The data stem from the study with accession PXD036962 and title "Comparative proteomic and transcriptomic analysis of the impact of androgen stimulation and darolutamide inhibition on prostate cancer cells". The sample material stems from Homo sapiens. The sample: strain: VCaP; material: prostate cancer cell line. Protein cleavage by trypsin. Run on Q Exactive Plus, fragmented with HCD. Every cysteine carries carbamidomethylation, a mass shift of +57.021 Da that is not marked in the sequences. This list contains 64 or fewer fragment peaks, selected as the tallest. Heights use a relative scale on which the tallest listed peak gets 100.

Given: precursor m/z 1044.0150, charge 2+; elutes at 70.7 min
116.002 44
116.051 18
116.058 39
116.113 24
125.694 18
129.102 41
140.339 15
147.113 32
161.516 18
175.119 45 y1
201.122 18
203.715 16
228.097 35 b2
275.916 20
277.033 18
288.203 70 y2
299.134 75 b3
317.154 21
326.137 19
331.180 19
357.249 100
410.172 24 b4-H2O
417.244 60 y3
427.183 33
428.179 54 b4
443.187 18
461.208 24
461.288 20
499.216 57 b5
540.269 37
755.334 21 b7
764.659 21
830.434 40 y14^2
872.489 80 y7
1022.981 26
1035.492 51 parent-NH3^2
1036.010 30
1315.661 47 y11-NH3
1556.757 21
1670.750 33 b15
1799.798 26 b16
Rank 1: (+27.99)-AQAEAQQPTFDALRDELR
Estimated probability: 0.90
Precursor mass error: +3.6 ppm
Matched intensity: 50%
Cleavages seen: 9 of 17
From protein: Plectin (PLEC, Q15149)
Protein positions: 1274-1291
Taxon: Homo sapiens
Observed mass: 2086.015 Da